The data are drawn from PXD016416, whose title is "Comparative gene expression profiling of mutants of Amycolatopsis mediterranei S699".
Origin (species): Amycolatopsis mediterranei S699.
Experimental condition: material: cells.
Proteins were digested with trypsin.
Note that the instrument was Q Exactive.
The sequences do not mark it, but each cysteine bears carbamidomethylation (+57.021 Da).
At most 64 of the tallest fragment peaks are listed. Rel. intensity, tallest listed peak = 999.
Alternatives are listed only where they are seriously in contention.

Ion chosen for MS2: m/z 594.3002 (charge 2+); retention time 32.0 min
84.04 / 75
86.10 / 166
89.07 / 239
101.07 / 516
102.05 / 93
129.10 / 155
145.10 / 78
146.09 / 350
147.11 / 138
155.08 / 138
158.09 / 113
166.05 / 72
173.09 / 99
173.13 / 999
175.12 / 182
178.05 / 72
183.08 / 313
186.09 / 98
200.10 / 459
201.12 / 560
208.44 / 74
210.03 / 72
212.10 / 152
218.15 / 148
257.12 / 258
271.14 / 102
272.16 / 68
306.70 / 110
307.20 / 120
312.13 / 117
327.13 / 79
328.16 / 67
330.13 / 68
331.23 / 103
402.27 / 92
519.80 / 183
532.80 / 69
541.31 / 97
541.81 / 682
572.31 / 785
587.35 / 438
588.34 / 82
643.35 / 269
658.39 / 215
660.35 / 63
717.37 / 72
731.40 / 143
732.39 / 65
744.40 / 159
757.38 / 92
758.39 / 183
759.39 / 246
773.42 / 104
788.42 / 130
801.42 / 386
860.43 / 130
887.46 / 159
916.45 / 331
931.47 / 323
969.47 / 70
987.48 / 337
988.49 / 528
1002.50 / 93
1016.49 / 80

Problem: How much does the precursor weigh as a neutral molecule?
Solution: 1186.586 Da, the result of (m/z minus 1.00728) times 2.

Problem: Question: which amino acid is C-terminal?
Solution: R, arginine.

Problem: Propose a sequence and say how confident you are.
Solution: SLADGTAPAASAR (0.90)

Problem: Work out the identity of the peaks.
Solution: imm. L/I at 86.10 | y1-NH3+ at 158.09 | a2+ at 173.13 | y1+ at 175.12 | b2+ at 201.12 | b3+ at 272.16 | y6+ at 572.31 | y7+ at 643.35 | y8+ at 744.40 | y9+ at 801.42 | y10+ at 916.45 | y11-H2O+ at 969.47 | y11+ at 987.48
Likely co-fragmented peptide: ATENDAPTLTR, charge 2, m/z 594.80; its peaks: b2+ at 173.09 | y5+ at 587.35 | y6+ at 658.39 | y7+ at 773.42 | y8+ at 887.46